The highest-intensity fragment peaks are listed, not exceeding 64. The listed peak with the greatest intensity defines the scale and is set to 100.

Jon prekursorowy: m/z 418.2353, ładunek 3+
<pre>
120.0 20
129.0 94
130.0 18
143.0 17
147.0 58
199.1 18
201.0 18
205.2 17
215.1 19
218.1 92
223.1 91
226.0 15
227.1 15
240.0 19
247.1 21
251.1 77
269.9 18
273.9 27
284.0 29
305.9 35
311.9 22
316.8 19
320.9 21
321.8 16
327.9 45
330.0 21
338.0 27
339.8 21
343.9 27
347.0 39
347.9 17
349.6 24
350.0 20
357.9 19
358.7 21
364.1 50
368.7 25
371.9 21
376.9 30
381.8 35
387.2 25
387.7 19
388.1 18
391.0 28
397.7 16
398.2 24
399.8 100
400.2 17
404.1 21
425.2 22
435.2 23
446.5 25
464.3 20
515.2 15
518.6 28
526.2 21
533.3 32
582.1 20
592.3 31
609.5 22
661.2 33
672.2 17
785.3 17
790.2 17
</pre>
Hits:
#1 HILVEKEADAK | 99%
PTMs: none | Molecular formula: C55H93N15O18 | Calculated mass: 1251.6823 Da | Precursor mass error: +1.4 ppm | Intensity explained: 33% | Bonds covered: 8 of 10 | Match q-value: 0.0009 | Protein's organism: Cupriavidus necator | Neutral mass: 1251.684 Da | Order not fixed by the main ion series: H1-I2, A8-D9
Peaks accounted for: y1 (147.0) | y2 (218.1) | y4 (404.1) | y5 (533.3) | y6 (661.2) | y7 (790.2) | b2 (251.1) | b3 (364.1) | b5 (592.3) | b7^2 (425.2) | y1-H2O (129.0) | a2 (223.1)

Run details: Organism(s): Cupriavidus necator H16. The sample: strain: H16 (ATCC 17699); material: cell pellet; medium: defined minimal medium DSM 55 modified. The protease here was trypsin. For these measurements the instrument was Orbitrap Fusion Lumos. Fragment m/z values are accurate only to about 0.5.